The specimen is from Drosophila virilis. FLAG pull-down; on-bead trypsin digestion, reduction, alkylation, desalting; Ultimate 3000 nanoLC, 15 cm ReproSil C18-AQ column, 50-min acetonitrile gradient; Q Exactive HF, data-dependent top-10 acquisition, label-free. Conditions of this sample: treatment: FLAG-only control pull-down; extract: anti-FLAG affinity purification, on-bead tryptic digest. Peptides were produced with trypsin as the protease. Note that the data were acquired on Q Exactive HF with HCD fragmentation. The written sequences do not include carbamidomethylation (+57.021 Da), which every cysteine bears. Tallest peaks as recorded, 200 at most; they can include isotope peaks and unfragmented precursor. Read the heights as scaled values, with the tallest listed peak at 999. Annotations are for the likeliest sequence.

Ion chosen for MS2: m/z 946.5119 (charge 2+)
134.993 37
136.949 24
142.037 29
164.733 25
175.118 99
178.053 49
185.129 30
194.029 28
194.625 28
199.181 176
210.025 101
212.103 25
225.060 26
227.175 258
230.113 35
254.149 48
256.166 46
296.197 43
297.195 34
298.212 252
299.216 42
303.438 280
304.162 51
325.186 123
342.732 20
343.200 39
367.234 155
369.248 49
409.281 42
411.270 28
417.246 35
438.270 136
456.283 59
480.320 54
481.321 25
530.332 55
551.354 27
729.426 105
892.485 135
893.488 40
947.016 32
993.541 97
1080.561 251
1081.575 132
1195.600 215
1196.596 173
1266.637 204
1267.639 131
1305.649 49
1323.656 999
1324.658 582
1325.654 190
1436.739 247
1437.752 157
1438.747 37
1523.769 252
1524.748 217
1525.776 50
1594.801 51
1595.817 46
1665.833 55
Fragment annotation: y1 +R (175.118); y2 +E (304.162); y3 +L (417.246); y4 +L (530.332); y6 +AQ (729.426); y7 +Y (892.485); y8 +T (993.541); y9 +S (1080.561); y10 +D (1195.600); y11 +A (1266.637); y12 +G (1323.656); y13 +I (1436.739); y14 +S (1523.769); y15 +A (1594.801); y16 +A (1665.833); b2 +LL (227.175); b3 +A (298.212); b4 +A (369.248); b5 +S (456.283); y12-H2O (1305.649); b5-H2O (438.270); b6-H2O (551.354); a2 (199.181); LA internal (185.129); AAS-H2O internal (212.103); AAS internal (230.113); LAA internal (256.166); LAAS internal (343.200); b3 M+1 (299.216); y7 M+1 (893.488); y10 M+1 (1196.596); y11 M+1 (1267.639); y12 M+1 (1324.658); y12 M+2 (1325.654); y13 M+1 (1437.752); y13 M+2 (1438.747); y15 M+1 (1595.817)
Suggested sequence: LLAASIGADSTYAQLLER - 0.99
Modified residues: none
Chemical formula: C83H138N22O28
Share of listed intensity explained: 77%
Bonds covered: 15 of 17
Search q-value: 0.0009
Species: Drosophila virilis
Neutral mass: 1891.009 Da